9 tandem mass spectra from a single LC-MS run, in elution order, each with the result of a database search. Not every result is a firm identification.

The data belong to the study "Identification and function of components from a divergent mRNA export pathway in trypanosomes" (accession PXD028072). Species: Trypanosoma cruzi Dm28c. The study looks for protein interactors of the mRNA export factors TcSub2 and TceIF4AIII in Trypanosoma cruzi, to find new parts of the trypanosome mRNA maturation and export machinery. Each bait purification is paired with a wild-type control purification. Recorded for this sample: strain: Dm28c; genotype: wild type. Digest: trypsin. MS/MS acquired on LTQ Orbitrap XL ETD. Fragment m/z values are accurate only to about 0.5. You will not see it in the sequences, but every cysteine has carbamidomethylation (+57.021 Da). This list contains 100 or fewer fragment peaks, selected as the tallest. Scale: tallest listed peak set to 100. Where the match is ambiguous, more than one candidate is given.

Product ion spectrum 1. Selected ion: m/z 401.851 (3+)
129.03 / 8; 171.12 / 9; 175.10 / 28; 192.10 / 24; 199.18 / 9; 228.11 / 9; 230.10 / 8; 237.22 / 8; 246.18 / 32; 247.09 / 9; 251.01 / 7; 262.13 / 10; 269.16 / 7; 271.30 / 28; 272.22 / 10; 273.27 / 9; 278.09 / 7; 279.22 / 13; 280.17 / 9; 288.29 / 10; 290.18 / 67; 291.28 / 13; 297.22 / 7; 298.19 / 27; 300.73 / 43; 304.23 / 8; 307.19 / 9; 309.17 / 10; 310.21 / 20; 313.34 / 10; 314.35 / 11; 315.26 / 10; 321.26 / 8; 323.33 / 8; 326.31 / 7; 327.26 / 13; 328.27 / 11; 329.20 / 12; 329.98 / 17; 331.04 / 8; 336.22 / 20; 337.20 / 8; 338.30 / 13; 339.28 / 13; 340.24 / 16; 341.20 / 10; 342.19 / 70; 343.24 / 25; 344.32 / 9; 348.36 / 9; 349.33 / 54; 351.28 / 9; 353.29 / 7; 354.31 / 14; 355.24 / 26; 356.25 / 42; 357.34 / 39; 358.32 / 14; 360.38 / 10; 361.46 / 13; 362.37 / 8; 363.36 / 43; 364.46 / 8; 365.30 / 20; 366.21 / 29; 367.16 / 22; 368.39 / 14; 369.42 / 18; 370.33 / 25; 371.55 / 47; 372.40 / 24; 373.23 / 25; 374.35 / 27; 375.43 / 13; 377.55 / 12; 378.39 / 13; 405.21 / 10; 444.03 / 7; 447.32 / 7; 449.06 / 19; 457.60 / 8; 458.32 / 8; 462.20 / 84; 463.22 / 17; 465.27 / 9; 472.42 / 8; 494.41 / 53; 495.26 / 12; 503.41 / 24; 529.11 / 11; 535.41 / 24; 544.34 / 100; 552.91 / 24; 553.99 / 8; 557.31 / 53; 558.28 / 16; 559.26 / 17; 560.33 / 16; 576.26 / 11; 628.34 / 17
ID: VVHEYNGDDR
Confidence: very strong, 99%
Could also be: none close
Fragment ions: y4 = 462.20; y2 = 290.18; b6^2+ = 371.55; y1 = 175.10; y6^2+ = 370.33; y9^2+ = 552.91; y8^2+ = 503.41; b3 = 336.22; b5 = 628.34; y4 M+1 = 463.22; y5 = 576.26; y3 = 405.21; b2 = 199.18; b4 = 465.27; b8^2+ = 457.60; b4-H2O = 447.32

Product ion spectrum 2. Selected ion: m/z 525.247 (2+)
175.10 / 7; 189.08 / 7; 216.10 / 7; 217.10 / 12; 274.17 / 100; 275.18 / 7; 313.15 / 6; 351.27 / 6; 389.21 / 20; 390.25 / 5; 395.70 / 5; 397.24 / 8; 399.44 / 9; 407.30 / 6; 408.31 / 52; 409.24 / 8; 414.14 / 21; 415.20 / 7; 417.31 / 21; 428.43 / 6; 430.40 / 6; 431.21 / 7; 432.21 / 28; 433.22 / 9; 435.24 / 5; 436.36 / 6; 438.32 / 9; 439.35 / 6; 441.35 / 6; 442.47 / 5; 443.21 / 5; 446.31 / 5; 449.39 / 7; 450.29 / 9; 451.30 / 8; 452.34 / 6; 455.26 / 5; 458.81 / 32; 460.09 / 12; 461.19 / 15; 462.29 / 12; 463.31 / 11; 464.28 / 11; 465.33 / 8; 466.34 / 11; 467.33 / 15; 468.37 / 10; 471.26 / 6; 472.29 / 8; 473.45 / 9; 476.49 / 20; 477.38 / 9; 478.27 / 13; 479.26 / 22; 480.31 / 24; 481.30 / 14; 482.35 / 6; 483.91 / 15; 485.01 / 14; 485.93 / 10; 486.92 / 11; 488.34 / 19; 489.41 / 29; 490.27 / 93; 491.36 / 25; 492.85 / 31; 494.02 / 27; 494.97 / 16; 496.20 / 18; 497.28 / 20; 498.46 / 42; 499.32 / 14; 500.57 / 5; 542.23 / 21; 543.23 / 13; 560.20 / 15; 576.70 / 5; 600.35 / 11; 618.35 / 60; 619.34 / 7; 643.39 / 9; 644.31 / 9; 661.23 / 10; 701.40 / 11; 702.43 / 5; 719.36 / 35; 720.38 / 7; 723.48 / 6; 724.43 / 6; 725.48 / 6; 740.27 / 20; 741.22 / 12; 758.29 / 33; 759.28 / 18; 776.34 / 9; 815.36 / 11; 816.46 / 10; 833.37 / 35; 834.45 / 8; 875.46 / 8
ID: DTNTQTDVR
Confidence: very strong, 99%
Could also be: none close
Fragment ions: y2 = 274.17; y4 = 490.27; y5 = 618.35; y7 = 833.37; y6 = 719.36; b7-H2O = 758.29; b4 = 432.21; y4 M+1 = 491.36; y7^2+ = 417.31; b5-H2O = 542.23; b4-H2O = 414.14; y3 = 389.21; b5 = 560.20; b2 = 217.10; y7-H2O = 815.36; y6-H2O = 701.40; y5-H2O = 600.35; b6 = 661.23; b4 M+1 = 433.22; b7 = 776.34; b8 = 875.46; y7 M+1 = 834.45; y4-H2O = 472.29; y6 M+1 = 720.38; y5 M+1 = 619.34; a2 = 189.08; y1 = 175.10; b3-H2O = 313.15; y3 M+1 = 390.25

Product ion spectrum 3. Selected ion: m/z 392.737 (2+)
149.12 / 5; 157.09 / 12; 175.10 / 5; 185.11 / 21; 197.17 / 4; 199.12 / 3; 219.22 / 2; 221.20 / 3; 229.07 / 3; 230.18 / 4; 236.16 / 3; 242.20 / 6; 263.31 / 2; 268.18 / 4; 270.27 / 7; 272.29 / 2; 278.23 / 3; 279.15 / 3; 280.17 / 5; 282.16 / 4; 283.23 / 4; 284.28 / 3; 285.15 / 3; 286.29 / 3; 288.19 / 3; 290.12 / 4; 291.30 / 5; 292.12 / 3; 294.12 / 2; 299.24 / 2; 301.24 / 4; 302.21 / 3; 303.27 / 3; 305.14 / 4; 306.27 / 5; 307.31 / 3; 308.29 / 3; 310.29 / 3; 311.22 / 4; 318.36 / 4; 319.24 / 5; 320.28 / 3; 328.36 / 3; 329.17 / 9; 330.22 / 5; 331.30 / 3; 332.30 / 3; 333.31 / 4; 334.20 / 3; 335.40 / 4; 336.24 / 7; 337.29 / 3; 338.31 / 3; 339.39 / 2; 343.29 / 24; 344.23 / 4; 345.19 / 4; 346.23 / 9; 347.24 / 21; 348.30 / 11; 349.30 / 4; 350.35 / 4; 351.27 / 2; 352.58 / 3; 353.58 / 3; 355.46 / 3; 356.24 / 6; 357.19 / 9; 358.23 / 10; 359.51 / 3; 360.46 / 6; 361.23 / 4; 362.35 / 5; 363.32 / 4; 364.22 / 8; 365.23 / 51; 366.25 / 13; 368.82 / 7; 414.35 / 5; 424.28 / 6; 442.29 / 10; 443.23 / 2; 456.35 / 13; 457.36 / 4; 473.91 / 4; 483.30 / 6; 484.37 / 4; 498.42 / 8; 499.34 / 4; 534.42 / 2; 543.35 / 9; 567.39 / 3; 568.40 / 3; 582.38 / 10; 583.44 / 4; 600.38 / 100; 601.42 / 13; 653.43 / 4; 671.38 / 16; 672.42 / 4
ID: IAGSLPAR
Confidence: very strong, 99%
Could also be: none close
Fragment ions: y6 = 600.38; y3 = 343.29; b2 = 185.11; y7 = 671.38; y6 M+1 = 601.42; y4 = 456.35; y1-H2O or a2 = 157.09; b5 = 442.29; y6-H2O or a7 = 582.38; b4 = 329.17; y5 = 543.35; b5-H2O = 424.28; b3 = 242.20; y1 = 175.10; b4-H2O = 311.22; y4 M+1 = 457.36; y7 M+1 = 672.42; y7-H2O = 653.43; b5 M+1 = 443.23

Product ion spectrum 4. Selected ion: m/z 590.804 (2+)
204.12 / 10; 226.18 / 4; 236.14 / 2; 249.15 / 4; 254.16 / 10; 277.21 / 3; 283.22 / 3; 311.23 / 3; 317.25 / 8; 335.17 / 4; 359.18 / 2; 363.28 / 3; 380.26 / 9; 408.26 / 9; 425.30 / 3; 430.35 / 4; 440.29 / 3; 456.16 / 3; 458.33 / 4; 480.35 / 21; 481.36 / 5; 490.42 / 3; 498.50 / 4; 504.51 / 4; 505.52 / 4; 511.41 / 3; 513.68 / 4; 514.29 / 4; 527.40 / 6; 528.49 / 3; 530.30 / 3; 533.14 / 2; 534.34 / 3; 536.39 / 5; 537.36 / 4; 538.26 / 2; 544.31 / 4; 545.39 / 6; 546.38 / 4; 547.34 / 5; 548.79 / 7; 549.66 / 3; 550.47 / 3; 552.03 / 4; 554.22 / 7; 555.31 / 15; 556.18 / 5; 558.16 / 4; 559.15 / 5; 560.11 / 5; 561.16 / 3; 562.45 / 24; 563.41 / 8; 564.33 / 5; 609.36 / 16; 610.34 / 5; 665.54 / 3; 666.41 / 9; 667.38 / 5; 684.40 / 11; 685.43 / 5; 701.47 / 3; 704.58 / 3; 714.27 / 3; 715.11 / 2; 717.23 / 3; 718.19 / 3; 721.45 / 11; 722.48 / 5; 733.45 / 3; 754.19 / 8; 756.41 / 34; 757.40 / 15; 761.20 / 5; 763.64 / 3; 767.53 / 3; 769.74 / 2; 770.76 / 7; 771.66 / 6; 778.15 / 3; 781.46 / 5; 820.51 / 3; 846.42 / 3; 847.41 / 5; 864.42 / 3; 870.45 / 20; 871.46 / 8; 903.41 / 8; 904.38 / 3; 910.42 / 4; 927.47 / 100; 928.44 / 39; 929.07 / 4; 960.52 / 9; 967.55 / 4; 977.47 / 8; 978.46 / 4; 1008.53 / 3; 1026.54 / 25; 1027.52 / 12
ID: GPVGNFEYLGK
Confidence: very strong, 99%
Could also be: none close
Fragment ions: y8 = 927.47; y8 M+1 = 928.44; y6 = 756.41; y9 = 1026.54; y10^2+ = 562.45; y4 = 480.35; y7 = 870.45; y5 = 609.36; b6-NH3 = 555.31; y6 M+1 = 757.40; y9 M+1 = 1027.52; b7-NH3 = 684.40; y2 = 204.12; b3 = 254.16; b5-NH3 = 408.26; b9-NH3 = 960.52; y3 = 317.25; y7 M+1 = 871.46; b9 = 977.47; b8-NH3 = 847.41; y5 M+1 = 610.34; b7-NH3 M+1 = 685.43; b6-NH3 M+1 = 556.18; y4 M+1 = 481.36; a3 = 226.18; y8-NH3 = 910.42; b9 M+1 = 978.46; b5 = 425.30; b4 = 311.23; b8 = 864.42; b8-H2O = 846.42; a4 = 283.22; y9-H2O = 1008.53; b3-H2O = 236.14

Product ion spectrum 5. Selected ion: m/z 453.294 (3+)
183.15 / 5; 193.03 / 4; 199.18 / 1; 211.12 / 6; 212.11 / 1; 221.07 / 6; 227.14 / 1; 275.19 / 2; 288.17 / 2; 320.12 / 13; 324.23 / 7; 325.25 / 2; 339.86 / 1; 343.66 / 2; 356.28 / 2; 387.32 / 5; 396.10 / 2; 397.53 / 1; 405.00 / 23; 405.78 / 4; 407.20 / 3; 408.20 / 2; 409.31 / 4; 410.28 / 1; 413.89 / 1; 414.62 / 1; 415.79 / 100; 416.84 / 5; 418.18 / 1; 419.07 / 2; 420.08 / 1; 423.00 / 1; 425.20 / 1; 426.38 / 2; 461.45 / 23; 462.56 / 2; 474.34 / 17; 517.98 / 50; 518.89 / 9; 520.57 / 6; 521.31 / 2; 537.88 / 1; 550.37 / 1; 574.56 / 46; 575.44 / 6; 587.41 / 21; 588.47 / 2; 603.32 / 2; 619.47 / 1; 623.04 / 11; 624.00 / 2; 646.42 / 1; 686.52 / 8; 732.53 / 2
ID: IPIILPPSVRPR
Confidence: very strong, 99%
Could also be: none close
Fragment ions: y11^3+ = 415.79; y9^2+ = 517.98; y10^2+ = 574.56; y7^2+ = 405.00; y8^2+ = 461.45; y11^2+ = 623.04; b2 = 211.12; a2 = 183.15

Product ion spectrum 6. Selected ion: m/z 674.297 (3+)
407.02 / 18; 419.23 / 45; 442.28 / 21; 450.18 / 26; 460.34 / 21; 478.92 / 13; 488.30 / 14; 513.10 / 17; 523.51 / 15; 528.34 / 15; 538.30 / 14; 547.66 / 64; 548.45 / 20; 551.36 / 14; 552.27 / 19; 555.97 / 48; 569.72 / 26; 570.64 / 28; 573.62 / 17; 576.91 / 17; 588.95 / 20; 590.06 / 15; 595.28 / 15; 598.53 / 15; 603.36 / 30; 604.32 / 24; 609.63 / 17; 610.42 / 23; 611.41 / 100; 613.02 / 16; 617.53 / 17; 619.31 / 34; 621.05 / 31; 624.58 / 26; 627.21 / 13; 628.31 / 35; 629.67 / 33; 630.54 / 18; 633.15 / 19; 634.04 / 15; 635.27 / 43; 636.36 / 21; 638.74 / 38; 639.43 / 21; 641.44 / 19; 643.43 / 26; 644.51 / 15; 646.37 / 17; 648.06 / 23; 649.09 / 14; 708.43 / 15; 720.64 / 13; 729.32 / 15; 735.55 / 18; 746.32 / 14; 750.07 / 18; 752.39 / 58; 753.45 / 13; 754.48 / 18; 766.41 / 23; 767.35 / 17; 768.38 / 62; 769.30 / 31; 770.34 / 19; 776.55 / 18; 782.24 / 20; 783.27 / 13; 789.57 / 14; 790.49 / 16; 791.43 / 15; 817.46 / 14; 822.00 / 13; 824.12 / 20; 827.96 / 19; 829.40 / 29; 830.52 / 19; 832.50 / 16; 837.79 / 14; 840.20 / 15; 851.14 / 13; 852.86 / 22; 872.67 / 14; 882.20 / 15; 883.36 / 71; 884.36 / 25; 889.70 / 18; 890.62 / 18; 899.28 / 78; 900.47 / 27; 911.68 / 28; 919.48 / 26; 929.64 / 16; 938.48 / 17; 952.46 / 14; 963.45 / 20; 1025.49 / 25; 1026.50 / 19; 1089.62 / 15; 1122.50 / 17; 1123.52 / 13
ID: MKDFMLGEGIM[Oxidation]TDEEMK
Confidence: very weak, 30%
Could also be: MKDFMLGEGIMTDEEM[Oxidation]K [very weak, 30%]; MKDFM[Oxidation]LGEGIMTDEEMK [very weak, 10%]; M[Oxidation]KDFMLGEGIMTDEEMK [very weak, 10%]; other [very weak, 20%]
The fragments leave the site open.
Fragment ions for the leading candidate: y7 = 899.28; y6 = 752.39; b11^2+ = 635.27; y11^2+ = 628.31; y7 M+1 = 900.47; b6 = 766.41; y14^2+ = 824.12; b10 = 1122.50; b8 = 952.46; b10 M+1 = 1123.52; y6 M+1 = 753.45

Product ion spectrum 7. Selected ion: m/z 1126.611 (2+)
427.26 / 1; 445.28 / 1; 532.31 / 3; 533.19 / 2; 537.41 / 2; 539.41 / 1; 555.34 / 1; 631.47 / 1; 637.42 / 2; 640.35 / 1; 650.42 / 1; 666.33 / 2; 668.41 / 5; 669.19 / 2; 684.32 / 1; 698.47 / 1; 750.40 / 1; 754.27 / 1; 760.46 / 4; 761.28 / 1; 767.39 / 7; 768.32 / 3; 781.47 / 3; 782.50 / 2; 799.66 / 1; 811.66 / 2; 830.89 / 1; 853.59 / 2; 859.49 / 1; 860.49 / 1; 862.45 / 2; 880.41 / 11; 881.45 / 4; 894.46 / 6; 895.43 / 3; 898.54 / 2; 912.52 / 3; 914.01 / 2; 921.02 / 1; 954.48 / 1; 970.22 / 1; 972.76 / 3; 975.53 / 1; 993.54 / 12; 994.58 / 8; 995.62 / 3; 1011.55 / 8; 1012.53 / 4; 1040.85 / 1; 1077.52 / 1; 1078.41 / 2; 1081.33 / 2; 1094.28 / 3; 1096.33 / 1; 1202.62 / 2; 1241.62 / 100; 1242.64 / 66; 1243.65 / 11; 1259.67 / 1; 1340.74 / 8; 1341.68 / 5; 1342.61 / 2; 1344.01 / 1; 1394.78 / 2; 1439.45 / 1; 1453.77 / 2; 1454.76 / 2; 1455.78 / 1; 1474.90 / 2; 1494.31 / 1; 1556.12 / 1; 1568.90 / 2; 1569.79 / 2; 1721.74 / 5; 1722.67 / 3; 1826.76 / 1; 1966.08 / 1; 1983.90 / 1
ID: LITVGAEDLVPGDIVEVSVGNR
Confidence: very strong, 99%
Could also be: none close
Fragment ions: y12 = 1241.62; y12 M+1 = 1242.64; b10-H2O = 993.54; b10-H2O M+1 = 994.58; b10 = 1011.55; y13 = 1340.74; b9-H2O = 894.46; y13 M+1 = 1341.68; b10 M+1 = 1012.53; y7 = 760.46; y9 = 972.76; b8-H2O = 781.47; y5 = 532.31; b9-H2O M+1 = 895.43; b9 = 912.52; b8-H2O M+1 = 782.50; y15 = 1568.90; y14 = 1453.77; y14 M+1 = 1454.76; y15 M+1 = 1569.79; y8 = 859.49; y7 M+1 = 761.28; y4 = 445.28

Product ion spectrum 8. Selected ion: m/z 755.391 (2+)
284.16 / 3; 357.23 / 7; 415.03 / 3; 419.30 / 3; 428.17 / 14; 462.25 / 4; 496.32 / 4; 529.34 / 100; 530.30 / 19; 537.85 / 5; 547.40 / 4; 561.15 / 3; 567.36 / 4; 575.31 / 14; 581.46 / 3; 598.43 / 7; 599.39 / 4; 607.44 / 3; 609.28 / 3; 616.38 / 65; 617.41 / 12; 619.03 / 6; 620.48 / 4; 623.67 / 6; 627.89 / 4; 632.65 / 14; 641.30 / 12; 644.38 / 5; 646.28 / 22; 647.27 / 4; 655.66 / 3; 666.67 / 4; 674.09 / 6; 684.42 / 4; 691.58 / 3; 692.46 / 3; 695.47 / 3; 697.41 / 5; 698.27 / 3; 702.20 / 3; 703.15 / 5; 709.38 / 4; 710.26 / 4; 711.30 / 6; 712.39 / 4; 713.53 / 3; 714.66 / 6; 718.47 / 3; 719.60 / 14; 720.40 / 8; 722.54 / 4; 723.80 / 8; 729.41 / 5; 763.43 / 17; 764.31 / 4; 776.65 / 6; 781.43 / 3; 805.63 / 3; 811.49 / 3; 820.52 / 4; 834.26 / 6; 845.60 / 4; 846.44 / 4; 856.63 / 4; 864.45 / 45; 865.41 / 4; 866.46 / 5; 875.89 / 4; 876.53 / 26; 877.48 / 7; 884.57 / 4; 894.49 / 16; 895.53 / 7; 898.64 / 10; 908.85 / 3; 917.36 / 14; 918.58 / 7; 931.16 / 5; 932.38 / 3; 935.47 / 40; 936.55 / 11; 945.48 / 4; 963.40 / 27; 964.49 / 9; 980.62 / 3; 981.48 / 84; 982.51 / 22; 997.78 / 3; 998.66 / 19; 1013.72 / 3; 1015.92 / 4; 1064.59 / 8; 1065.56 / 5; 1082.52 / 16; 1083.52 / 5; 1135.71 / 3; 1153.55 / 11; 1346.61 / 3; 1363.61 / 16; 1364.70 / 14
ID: DLQAFATFSPWVK
Confidence: very strong, 99%
Could also be: none close
Fragment ions: y4 = 529.34; b9 = 981.48; y5 = 616.38; y7 = 864.45; y8 = 935.47; b9-H2O = 963.40; b8-H2O = 876.53; b9 M+1 = 982.51; b6 = 646.28; y4 M+1 = 530.30; y6 = 763.43; y9 = 1082.52; b8 = 894.49; b12 = 1363.61; b4 = 428.17; b5 = 575.31; b12 M+1 = 1364.70; y5 M+1 = 617.41; y11^2+ = 641.30; y8 M+1 = 936.55; y10 = 1153.55; b9-H2O M+1 = 964.49; y9-H2O = 1064.59; b8 M+1 = 895.53; b3 = 357.23; y9 M+1 = 1083.52; b7-H2O = 729.41; a8 = 866.46; y7 M+1 = 865.41; b6 M+1 = 647.27; y6 M+1 = 764.31; b12-NH3 = 1346.61

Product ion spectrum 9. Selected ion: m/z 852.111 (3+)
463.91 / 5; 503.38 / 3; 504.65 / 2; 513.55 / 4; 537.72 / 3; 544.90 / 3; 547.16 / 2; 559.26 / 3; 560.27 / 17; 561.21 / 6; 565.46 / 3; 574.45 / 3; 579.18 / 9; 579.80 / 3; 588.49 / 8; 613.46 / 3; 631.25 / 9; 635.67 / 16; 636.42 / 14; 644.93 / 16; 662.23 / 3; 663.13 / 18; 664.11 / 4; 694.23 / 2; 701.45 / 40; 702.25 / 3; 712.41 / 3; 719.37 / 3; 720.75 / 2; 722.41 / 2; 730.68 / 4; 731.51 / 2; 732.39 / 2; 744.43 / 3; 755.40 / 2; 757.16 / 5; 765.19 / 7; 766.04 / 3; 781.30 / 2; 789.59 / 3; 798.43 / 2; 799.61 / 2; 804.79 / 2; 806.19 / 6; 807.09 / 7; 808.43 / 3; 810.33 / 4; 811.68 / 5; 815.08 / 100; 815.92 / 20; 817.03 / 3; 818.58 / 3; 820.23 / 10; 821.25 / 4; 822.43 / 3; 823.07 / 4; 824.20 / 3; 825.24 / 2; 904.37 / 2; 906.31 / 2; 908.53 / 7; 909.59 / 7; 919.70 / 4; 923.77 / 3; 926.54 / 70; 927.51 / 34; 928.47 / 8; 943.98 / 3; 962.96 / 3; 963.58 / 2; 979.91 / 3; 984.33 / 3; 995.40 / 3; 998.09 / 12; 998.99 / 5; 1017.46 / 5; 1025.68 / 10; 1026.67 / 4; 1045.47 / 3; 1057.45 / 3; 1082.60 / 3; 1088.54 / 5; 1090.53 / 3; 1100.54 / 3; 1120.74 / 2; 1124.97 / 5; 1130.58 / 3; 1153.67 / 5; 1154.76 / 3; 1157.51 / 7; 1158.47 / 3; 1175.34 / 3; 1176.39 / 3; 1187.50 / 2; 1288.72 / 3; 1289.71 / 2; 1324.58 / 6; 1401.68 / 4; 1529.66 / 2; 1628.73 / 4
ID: TPAQDM[Oxidation]DEIASLLQVPVVAGTINR
Confidence: very strong, 99%
Could also be: none close
Fragment ions: b15^2+ = 815.08; y9 = 926.54; b13^2+ = 701.45; y9 M+1 = 927.51; y5 = 560.27; b12^2+ = 644.93; b12-H2O^2+ = 635.67; b19^2+ = 998.09; y10 = 1025.68; y6 = 631.25; b11^2+ = 588.49; y9-H2O = 908.53; b11-H2O = 1157.51; y5 M+1 = 561.21; y11 = 1153.67; b10 = 1088.54; b15 = 1628.73; b13 = 1401.68; y11 M+1 = 1154.76; y7-H2O = 712.41; b11 = 1175.34; y4 = 503.38; b14 = 1529.66; b8 = 904.37